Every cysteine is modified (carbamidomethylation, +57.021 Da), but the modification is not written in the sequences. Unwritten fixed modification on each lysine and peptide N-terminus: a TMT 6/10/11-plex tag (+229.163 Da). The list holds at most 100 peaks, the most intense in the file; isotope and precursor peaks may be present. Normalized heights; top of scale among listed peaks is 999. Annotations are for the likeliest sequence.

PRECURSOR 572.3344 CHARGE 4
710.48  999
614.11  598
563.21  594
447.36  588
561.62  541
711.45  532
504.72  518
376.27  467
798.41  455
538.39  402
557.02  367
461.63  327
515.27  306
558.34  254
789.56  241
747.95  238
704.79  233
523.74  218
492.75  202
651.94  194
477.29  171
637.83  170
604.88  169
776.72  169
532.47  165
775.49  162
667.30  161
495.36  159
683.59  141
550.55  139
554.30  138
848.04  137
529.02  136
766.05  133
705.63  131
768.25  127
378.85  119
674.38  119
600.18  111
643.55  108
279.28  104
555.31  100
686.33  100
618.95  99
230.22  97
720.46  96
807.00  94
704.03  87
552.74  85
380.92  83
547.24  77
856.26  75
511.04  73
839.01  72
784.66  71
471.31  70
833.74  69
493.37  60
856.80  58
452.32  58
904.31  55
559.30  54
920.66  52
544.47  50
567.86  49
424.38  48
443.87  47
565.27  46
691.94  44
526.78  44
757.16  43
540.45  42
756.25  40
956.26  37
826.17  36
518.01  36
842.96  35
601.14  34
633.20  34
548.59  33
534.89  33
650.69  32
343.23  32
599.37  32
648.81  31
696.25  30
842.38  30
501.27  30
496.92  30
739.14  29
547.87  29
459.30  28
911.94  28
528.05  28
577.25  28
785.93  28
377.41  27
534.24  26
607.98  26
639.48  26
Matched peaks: 376.27 y1+, 447.36 y2+, 674.38 y4+, 775.49 y5+, 651.94 y9++, 766.05 y11++, 563.21 y12+++, 343.23 b1+, 471.31 b2+, 378.85 b4++, 492.75 b6++, 461.63 b9+++, 504.72 b10+++, 807.00 b11++, 538.39 b11+++, 614.11 b13+++, 558.34 y3-NH3+, 600.18 b3+ or y13-H2O+++, 377.41 y1+ isotope, 559.30 y3-NH3+ isotope
Rank 1: LQERLDRLEETVQAK
Reliability: confident, 99%
Modifications: only the fixed ones | Precursor error: -1.0 ppm | Cleavages seen: 10 of 14 | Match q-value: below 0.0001 | From protein: Coronin-1A (Coro1a, O89053) | Location: 447-461 | Order not fixed by the main ion series: L5-D6, R7-E9, V12-Q13

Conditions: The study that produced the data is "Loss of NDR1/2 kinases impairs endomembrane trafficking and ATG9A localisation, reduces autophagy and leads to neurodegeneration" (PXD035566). This one is from Mus musculus. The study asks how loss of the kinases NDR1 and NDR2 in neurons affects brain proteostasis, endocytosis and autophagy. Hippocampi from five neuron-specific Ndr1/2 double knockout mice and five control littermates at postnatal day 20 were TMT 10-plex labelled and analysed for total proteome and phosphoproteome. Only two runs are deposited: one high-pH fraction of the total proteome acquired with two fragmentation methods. Conditions of this sample: strain: C57BL/6J background; material: hippocampus; time: postnatal day 20; extract: total proteome (phospho-enrichment flow-through), high-pH reversed-phase fraction; tmt mix: 5 control and 5 Ndr1/2 double knockout hippocampi; fraction: high-pH fraction 4. Proteins were cut into peptides with trypsin. Data were collected with CID fragmentation on Orbitrap Eclipse. Fragment masses are of low resolution, good to about 0.5 m/z.